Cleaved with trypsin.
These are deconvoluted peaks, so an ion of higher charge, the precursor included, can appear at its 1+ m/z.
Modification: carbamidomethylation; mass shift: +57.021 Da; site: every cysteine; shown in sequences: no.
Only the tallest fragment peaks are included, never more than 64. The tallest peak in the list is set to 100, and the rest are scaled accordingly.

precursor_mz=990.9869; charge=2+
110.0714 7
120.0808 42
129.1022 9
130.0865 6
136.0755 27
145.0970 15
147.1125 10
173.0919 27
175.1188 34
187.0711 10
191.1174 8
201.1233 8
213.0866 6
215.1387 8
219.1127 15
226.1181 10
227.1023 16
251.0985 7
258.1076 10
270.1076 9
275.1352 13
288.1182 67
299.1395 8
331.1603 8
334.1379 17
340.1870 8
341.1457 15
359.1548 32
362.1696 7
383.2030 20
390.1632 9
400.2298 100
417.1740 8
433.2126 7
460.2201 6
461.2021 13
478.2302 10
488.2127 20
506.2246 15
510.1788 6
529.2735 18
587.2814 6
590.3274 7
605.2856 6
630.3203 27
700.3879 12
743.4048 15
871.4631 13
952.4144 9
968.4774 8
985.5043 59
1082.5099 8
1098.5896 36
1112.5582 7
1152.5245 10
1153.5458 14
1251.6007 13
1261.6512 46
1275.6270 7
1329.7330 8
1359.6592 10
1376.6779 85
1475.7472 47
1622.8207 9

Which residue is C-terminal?
Arginine, symbol R.

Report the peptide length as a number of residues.
Number of residues: 17.

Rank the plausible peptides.
TADAFVDYINQLTEPQR
P(correct): 99%

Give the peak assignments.
400.23  y3+
1376.68  y11+
288.12  b3+
985.50  y8+
1475.75  y12+
1261.65  y10+
120.08  imm(F)
1098.59  y9+
175.12  y1+
359.15  b4+
173.09  b2+
136.08  imm(Y)
630.32  y5+
488.21  b5-H2O+
383.20  y3-NH3+
529.27  y4+
334.14  int. DAF
227.10  int. EP
506.22  b5+
145.10  a2+
341.15  b4-H2O+
743.40  y6+
219.11  int. AF
871.46  y7+
258.11  int. ADA
478.23  a5+
226.12  int. PQ
1359.66  y11-NH3+
187.07  int. AD
270.11  b3-H2O+
1622.82  y13+
215.14  int. LT
331.16  a4+
968.48  y8-NH3+
191.12  int. AF-CO
362.17  int. FVD
587.28  b6-H2O+

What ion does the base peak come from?
For m/z 400.2298, the assignment is y3+: the last 3 residues (PQR), charge 1+.

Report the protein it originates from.
Uncharacterized protein LOC118276547 isoform X1 (LOC118276547, A0A9R0F0J2, Spodoptera frugiperda), residues 545 to 561; number of other genes with the same peptide: 1.

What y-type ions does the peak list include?
y1, y3, y4, y5, y6, y7, y8, y9, y10, y11, y12 and y13.